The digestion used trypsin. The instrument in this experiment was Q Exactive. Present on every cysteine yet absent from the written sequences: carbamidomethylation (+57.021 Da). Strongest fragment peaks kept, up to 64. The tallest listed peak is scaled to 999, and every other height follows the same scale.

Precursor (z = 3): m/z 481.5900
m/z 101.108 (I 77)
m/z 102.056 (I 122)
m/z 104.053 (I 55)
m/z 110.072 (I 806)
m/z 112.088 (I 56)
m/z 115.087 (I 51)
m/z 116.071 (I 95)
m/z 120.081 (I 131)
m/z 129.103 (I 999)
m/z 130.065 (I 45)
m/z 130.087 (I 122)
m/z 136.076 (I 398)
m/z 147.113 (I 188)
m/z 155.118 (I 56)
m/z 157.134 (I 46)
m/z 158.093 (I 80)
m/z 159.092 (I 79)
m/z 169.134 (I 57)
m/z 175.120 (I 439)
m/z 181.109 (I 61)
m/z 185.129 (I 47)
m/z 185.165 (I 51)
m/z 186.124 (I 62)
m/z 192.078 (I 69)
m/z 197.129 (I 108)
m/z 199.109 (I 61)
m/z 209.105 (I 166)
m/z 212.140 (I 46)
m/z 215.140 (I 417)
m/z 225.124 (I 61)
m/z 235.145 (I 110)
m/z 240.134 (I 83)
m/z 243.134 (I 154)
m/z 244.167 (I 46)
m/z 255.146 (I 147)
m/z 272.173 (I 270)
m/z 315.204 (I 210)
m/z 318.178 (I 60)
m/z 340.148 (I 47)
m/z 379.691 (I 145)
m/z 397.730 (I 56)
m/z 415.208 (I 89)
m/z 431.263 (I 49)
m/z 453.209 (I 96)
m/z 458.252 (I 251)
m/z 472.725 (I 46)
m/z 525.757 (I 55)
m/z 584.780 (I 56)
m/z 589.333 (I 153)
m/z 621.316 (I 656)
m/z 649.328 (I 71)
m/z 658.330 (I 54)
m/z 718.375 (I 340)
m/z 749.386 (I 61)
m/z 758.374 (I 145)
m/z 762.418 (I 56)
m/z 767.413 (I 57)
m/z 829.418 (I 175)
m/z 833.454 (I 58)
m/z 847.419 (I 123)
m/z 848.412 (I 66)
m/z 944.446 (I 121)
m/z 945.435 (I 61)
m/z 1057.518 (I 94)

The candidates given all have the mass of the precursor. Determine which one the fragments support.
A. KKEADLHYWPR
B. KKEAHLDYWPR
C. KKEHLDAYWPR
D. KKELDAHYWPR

The peptide is KKELDAHYWPR (D). Compare the matched b and y ions: 8 for A, 6 for B, 6 for C and 12 for D.

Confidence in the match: 99%
Fragment matches: a1 101.108, imm E 102.056, imm H 110.072, imm R-NH3 112.088, b2^2 129.103, imm Y 136.076, y1-NH3 158.093, imm W 159.092, y1 175.120, internal AH-CO 181.109, internal AH 209.105, internal EL-CO 215.140, internal EL-H2O 225.124, internal EL 243.134, y2-NH3 255.146, y2 272.173, y5^2 379.691, y6^2 415.208, y3 458.252, y7^2 472.725, y9-H2O^2 584.780, y4 621.316, y10-NH3^2 649.328, y5 758.374, y6 829.418, y7 944.446, y8 1057.518